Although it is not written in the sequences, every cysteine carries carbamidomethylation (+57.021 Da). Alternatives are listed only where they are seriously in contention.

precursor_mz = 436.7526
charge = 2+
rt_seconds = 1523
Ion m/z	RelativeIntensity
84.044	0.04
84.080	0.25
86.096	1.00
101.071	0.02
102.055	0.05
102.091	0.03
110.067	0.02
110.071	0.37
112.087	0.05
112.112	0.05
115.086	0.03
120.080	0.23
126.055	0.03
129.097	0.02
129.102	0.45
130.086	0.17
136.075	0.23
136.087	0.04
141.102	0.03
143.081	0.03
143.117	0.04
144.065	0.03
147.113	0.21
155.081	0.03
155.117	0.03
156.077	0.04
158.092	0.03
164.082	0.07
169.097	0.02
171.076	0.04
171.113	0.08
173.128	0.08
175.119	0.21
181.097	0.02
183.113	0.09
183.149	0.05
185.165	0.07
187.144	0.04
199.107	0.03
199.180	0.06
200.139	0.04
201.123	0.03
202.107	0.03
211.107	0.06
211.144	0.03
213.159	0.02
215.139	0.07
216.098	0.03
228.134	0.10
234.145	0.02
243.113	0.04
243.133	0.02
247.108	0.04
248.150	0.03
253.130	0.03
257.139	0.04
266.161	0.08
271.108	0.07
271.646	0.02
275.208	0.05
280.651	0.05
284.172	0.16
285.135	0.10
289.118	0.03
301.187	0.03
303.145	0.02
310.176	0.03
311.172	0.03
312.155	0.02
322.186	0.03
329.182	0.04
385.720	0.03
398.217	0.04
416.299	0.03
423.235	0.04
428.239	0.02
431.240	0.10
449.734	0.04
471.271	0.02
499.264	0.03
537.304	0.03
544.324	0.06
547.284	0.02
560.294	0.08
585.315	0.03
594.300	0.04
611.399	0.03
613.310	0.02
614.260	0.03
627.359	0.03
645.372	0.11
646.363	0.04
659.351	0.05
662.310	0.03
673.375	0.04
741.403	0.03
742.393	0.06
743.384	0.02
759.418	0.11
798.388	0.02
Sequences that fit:
#1 LNTLFHK	firm
Mass error: -1.1 ppm | Explained intensity: 59% | Cleavages seen: 6 of 6 | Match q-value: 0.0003 | Stretches of unproven order: none
Fragment matches:
| m/z | ion |
|---|---|
| 84.080 | immonium K-NH3 |
| 86.096 | immonium L/I |
| 110.071 | immonium H |
| 120.080 | immonium F |
| 129.102 | y(1)-H2O+ |
| 130.086 | y(1)-NH3+ |
| 147.113 | y(1)+ |
| 187.144 | int(TL-CO) |
| 200.139 | a(2)+ |
| 211.107 | b(2)-NH3+ |
| 215.139 | int(TL) |
| 216.098 | int(NT) |
| 228.134 | b(2)+ |
| 257.139 | int(FH-CO) |
| 266.161 | y(2)-H2O+ |
| 284.172 | y(2)+ |
| 285.135 | int(FH) |
| 301.187 | a(3)+ |
| 311.172 | b(3)-H2O+ |
| 312.155 | b(3)-NH3+ |
| 329.182 | b(3)+ |
| 398.217 | int(LFH) |
| 428.239 | prec-NH3++ |
| 431.240 | y(3)+ |
| 499.264 | int(TLFH) |
| 544.324 | y(4)+ |
| 627.359 | y(5)-H2O+ |
| 645.372 | y(5)+ |
| 741.403 | y(6)-H2O+ |
| 742.393 | y(6)-NH3+ |
| 759.418 | y(6)+ |

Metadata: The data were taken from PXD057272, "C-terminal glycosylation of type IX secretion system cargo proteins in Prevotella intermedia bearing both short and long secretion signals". Sample from Prevotella intermedia ATCC 25611 = DSM 20706. Sample conditions: strain: ATCC 25611; medium: brain-heart infusion and tryptic soy broth with hemin, vitamin K and cysteine; time: 24 h growth. Protease used: trypsin. Measured on Orbitrap Fusion Lumos.